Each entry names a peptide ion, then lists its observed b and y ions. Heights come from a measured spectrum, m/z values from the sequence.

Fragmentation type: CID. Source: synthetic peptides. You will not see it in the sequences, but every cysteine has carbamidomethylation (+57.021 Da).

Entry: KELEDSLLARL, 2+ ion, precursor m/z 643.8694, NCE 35
1029.594 (1000) y9;
672.440 (897) y6;
1158.636 (734) y10;
787.467 (679) y7;
916.510 (602) y8;
578.322 (395) b10(2+);
615.298 (368) b5;
472.324 (303) y4;
359.240 (203) y3;
585.408 (164) y5;
928.499 (121) b8;
815.415 (107) b7;
371.229 (96) b3;
500.271 (94) b4;
258.145 (84) b2;
999.536 (74) b9;
288.203 (73) y2;
702.330 (33) b6;
308.153 (6) b5(2+);
515.301 (5) y9(2+);
408.211 (2) b7(2+);
293.208 (1) y5(2+);
1155.637 (1) b10;
394.237 (1) y7(2+)

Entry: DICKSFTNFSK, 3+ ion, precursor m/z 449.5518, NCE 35
559.769 (1000) y9(2+);
229.118 (101) b2;
596.304 (53) y5;
479.753 (42) y8(2+);
495.256 (37) y4;
376.176 (20) b6(2+);
426.700 (12) b7(2+);
298.656 (12) y5(2+);
381.213 (11) y3;
372.190 (11) y6(2+);
415.706 (9) y7(2+);
389.149 (8) b3;
751.344 (7) b6;
743.372 (6) y6;
616.311 (6) y10(2+);
604.276 (5) b5;
557.255 (5) b9(2+);
302.642 (4) b5(2+);
234.145 (4) y2;
517.244 (4) b4;
248.132 (3) y4(2+);
830.404 (3) y7;
600.771 (2) b10(2+);
483.721 (2) b8(2+);
147.113 (2) y1;
259.126 (1) b4(2+);
852.392 (1) b7;
966.435 (1) b8;
191.110 (1) y3(2+)

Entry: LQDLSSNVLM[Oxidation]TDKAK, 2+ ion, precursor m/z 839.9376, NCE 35
822.439 (1000) y7;
709.355 (251) y6;
1209.614 (251) y11;
719.366 (238) y13(2+);
1122.582 (185) y10;
357.177 (160) b3;
1437.725 (138) y13;
1333.630 (129) b12;
1322.698 (108) y12;
921.507 (101) y8;
857.436 (97) b8;
783.396 (96) y14(2+);
1035.550 (95) y9;
562.320 (95) y5;
644.325 (90) b6;
661.853 (80) y12(2+);
970.520 (75) b9;
346.245 (72) y3;
557.293 (64) b5;
461.257 (63) y8(2+);
461.272 (63) y4;
731.366 (56) b13(2+);
758.368 (44) b7;
1532.762 (44) b14;
518.279 (42) y9(2+);
766.885 (40) b14(2+);
1117.556 (33) b10;
1218.604 (26) b11;
1461.725 (19) b13;
470.261 (14) b4;
242.150 (13) b2;
605.311 (9) y11(2+)

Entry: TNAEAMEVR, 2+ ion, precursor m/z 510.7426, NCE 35
805.387 (1000) y7;
605.308 (772) y5;
734.350 (539) y6;
534.270 (449) y4;
216.098 (382) b2;
403.197 (279) y7(2+);
403.230 (279) y3;
287.135 (211) b3;
416.178 (188) b4;
487.215 (185) b5;
274.187 (176) y2;
618.255 (87) b6;
460.219 (86) y8(2+);
747.298 (84) b7;
175.119 (76) y1;
846.366 (56) b8;
919.430 (17) y8;
303.157 (7) y5(2+)